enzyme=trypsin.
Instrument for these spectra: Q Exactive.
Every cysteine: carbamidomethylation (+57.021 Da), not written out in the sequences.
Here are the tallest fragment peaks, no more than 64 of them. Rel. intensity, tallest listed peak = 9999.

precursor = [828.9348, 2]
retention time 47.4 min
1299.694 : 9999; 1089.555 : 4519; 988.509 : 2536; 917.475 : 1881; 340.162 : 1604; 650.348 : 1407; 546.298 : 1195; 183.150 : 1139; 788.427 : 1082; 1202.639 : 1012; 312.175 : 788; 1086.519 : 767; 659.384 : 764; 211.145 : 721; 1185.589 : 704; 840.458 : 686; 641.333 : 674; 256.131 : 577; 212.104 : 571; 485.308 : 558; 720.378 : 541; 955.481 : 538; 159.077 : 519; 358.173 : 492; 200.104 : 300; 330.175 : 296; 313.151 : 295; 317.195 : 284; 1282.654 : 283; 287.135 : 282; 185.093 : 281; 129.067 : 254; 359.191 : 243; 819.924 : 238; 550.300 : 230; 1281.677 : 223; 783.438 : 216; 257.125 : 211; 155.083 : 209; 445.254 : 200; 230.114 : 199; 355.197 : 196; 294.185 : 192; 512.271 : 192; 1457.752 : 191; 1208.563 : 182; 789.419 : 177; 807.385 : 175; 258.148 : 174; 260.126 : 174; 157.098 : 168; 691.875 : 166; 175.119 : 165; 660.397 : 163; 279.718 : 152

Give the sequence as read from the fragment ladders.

Precursor m/z 828.9348, charge 2+, neutral mass 1655.855 Da.

The y series is read from the C-terminus and starts from water plus a proton (19.018):
y1 175.119: +156.101 = R
y3 317.195: +142.076 = possibly A + A
y4 445.254: +128.059 = Q
y5 546.298: +101.044 = T
y6 659.384: +113.086 = L/I
y7 788.427: +129.043 = E
y8 917.475: +129.048 = E
y9 988.509: +71.034 = A
y10 1089.555: +101.046 = T
y11 1202.639: +113.084 = L/I
y12 1299.694: +97.055 = P
y14 1457.752: +158.058 = tentatively A + S, or G + T, order unknown
End of the y ladder to MH+: 199.11 = tentatively A + Q, order unknown

From the N-terminus, the b series, with one proton (1.007) as its origin:
b ion 129.067: +128.060 = tentatively Q, or A + G, order unknown
b ion 200.104: +71.037 = A
b ion 257.125: +57.021 = G
b ion 358.173: +101.048 = T

Reading, N- to C-terminus: [128.060]AGTPLTAEELTQ[142.076]R (unresolved stretches are given as masses). L = Leu or Ile.

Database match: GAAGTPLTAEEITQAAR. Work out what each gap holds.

- GA: calculated 128.059, observed 128.060
- AA: calculated 142.074, observed 142.076
Calculated mass 1655.848 Da; observed 1655.855 Da.

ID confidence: high, 99%
Explained peaks:
1299.694: y12+
1089.555: y10+
988.509: y9+
917.475: y8+
340.162: b5-H2O+
650.348: y12++
546.298: y5+
183.150: internal-PL-CO
788.427: y7+
1202.639: y11+
659.384: y6+
211.145: internal-PL
256.131: internal-GTP
212.104: internal-TQ-H2O
720.378: y14-H2O++
159.077: internal-GT
358.173: b5+
200.104: b3+
330.175: a5+
317.195: y3+
1282.654: y12-NH3+
129.067: b2+
819.924: p-H2O++
550.300: b7-H2O+
1281.677: y12-H2O+
257.125: b4+
445.254: y4+
230.114: internal-TQ
512.271: internal-PLTAE
1457.752: y14+
691.875: y13-H2O++
175.119: y1+
Probably mixed in: ITSAVVMDGPSNPLQK (2+, m/z 828.94): y4+ 485.308, y7+ 783.438, y8+ 840.458, y9+ 955.481, y11+ 1185.589